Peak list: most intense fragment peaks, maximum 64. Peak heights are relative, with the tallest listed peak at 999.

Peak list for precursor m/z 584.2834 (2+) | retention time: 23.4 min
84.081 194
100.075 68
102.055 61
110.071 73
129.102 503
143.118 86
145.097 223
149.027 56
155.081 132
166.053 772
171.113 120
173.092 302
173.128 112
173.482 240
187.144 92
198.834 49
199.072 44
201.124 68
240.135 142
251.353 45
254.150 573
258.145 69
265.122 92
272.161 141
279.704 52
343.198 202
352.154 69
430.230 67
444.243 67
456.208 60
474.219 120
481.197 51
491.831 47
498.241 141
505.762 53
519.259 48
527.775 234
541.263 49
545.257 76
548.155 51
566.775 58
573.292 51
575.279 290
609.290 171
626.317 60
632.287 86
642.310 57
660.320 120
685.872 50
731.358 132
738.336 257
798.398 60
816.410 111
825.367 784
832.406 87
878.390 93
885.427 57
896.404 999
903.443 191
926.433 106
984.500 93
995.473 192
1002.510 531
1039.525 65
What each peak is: 166.053: y1; 265.122: y2; 352.154: y3; 481.197: y4; 609.290: y5; 738.336: y6; 825.367: y7; 896.404: y8; 995.473: y9; 498.241: y9++; 173.092: b2; 272.161: b3; 343.198: b4; 430.230: b5; 816.410: b8; 903.443: b9; 1002.510: b10; 201.124: y2-CH4SO; 832.406: y8-CH4SO; 878.390: y8-H2O; 155.081: b2-H2O; 254.150: b3-H2O; 541.263: b6-H2O; 798.398: b8-H2O; 885.427: b9-H2O; 984.500: b10-H2O; 145.097: a2; 575.279: p-H2O++; 143.118: internal VA-CO; 171.113: internal VA; 240.135: internal EK-H2O; 258.145: internal EK; 444.243: internal KESV; 474.219: internal SEKE; 84.081: immonium K-NH3; 102.055: immonium E
Interpretation: ATVASEKESVM[Oxidation] [99%]
Formula: C47H82N12O20S | Bond coverage: 9 of 10 | Neutral mass: 1166.552 Da | Order not fixed by the main ion series: A1-T2

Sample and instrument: Origin (species): Homo sapiens. Conditions of this sample: run type: fraction series; strain: SK-N-MC expressing HLA-A*02:01; material: cells; health: Ewing sarcoma; treatment: interferon gamma; dose: 100 IU/mL; time: 24 h; extract: HLA class I peptides (bb7.2 immunoprecipitation); fraction: 1. The experiment did not involve protease digestion of the sample. Instrument used: Orbitrap Fusion. Fragmentation used: HCD.